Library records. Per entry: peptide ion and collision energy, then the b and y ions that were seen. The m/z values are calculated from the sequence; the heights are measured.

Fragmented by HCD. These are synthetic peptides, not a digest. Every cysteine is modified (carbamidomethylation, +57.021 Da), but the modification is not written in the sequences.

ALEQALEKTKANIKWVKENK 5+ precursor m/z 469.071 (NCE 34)
131.081, 5% y2^2 / 147.113, 69% y1 / 185.128, 100% b2 / 259.650, 2% y4^2 / 261.156, 75% y2 /
309.184, 6% y5^2 / 314.171, 12% b3 / 390.198, 36% y3 / 402.224, 24% y6^2 / 410.572, 5% y10^3 /
442.230, 8% b4 / 453.270, 7% y11^3 / 466.272, 18% y7^2 / 486.952, 8% y12^3 / 513.267, 5% b5 /
518.293, 66% y4 / 522.814, 9% y8^2 / 529.651, 27% y13^3 / 572.665, 28% y14^3 / 579.835, 9% y9^2 /
610.360, 33% y15^3 / 615.354, 27% y10^2 / 617.362, 46% y5 / 634.039, 72% y16^3 / 676.725, 11% y17^3 /
679.401, 18% y11^2 / 719.739, 11% y18^3 / 729.925, 26% y12^2 / 793.972, 20% y13^2 / 803.441, 70% y6 /
858.494, 15% y14^2 / 915.036, 7% y15^2 / 931.536, 18% y7 / 950.554, 5% y16^2 / 1229.700, 4% y10

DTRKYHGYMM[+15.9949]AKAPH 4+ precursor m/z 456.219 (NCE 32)
156.077, 100% y1 / 217.082, 3% b2 / 226.634, 3% y4^2 / 253.130, 54% y2 / 262.153, 4% y5^2 /
324.167, 18% y3 / 332.674, 6% b5^2 / 335.671, 2% y6^2 / 341.167, 2% b8^3 / 373.183, 2% b3 /
386.844, 10% y10^3 / 401.204, 30% b6^2 / 429.714, 7% b7^2 / 482.723, 4% y8^2 / 501.278, 7% b4 /
511.233, 32% y9^2 / 511.246, 32% b8^2 / 523.299, 11% y5 / 523.915, 6% b13^3 / 535.931, 3% y13^3 /
556.266, 6% b14^3 / 576.766, 9% b9^2 / 579.763, 5% y10^2 / 650.284, 8% b10^2 / 664.341, 5% b5 /
670.334, 3% y6 / 685.803, 5% b11^2 / 801.400, 2% b6

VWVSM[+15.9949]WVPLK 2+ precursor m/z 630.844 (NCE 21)
147.113, 7% y1 / 260.197, 2% y2 / 286.155, 95% b2 / 357.250, 99% y3 / 385.223, 22% b3 /
456.318, 12% y4 / 472.255, 4% b4 / 488.270, 6% y8^2 / 581.310, 18% y9^2 / 619.291, 7% b5 /
642.397, 8% y5 / 789.433, 6% y6 / 805.370, 14% b6 / 876.465, 64% y7 / 904.439, 51% b7 /
975.533, 100% y8 / 1001.491, 1% b8 / 1114.575, 5% b9 / 1161.613, 3% y9

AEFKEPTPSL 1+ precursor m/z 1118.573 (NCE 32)
201.087, 13% b2 / 219.134, 7% y2 / 316.187, 100% y3 / 348.155, 12% b3 / 417.234, 10% y4 /
476.250, 11% b4 / 514.287, 21% y5 / 605.293, 79% b5 / 702.346, 6% b6 / 803.393, 7% b7

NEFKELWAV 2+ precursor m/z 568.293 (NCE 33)
118.086, 86% y1 / 189.123, 100% y2 / 244.093, 63% b2 / 375.203, 6% y3 / 391.161, 31% b3 /
509.753, 6% b8^2 / 519.256, 6% b4 / 648.299, 31% b5 / 745.424, 14% y6 / 761.383, 56% b6 /
892.493, 25% y7 / 947.462, 22% b7 / 1018.499, 16% b8

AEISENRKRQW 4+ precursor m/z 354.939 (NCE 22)
201.087, 10% b2 / 296.503, 2% y6^3 / 339.518, 1% y7^3 / 368.528, 13% y8^3 / 406.223, 48% y9^3 /
444.252, 8% y6^2 / 449.237, 4% y10^3 / 508.773, 12% y7^2 / 552.289, 100% y8^2 / 608.831, 2% y9^2